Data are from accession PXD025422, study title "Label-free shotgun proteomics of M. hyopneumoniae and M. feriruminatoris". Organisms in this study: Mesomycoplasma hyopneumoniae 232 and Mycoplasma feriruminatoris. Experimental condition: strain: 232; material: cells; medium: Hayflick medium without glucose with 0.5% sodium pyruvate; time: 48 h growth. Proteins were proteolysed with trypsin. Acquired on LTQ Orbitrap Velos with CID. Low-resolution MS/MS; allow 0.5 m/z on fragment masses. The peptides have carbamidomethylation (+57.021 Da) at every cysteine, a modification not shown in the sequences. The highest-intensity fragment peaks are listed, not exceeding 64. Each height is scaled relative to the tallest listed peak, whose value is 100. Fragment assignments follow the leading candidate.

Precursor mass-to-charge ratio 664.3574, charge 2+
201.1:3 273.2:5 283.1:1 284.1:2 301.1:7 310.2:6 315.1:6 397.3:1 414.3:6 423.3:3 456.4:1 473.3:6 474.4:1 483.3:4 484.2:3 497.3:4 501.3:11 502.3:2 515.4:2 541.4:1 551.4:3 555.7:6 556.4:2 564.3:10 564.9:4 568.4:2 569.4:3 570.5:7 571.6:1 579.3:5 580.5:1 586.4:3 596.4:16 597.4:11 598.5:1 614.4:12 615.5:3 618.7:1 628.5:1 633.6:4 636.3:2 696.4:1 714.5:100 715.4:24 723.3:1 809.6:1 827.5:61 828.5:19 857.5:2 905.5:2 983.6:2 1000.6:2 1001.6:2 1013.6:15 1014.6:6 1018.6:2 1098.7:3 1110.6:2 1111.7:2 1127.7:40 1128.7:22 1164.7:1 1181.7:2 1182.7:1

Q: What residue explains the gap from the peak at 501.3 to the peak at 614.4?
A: The gap equals 113.1 and corresponds to leucine or isoleucine (L/I), which has a residue mass of 113.1.

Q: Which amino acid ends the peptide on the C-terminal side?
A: Residue: lysine (K).

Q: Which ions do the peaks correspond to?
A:
310.2	y2
423.3	y3
570.5	y4
714.5	y6
827.5	y7
414.3	y7^2
1013.6	y8
1127.7	y9
564.3	y9^2
201.1	b2
315.1	b3
501.3	b4
614.4	b5
905.5	b8
1018.6	b9
1181.7	b10
1110.6	y9-NH3
483.3	b4-H2O
596.4	b5-H2O
473.3	a4
586.4	a5
502.3	b4+i
571.6	y4+i
615.5	b5+i
715.4	y6+i
828.5	y7+i
1014.6	y8+i
1111.7	y9-NH3+i
1128.7	y9+i
1182.7	b10+i

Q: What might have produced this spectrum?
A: TVNWLGSFIYK (99%)

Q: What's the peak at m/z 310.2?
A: m/z 310.2, ion y2, the last 2 residues (YK), charge 1+.

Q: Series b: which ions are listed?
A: b2, b3, b4, b5, b8, b9 and b10.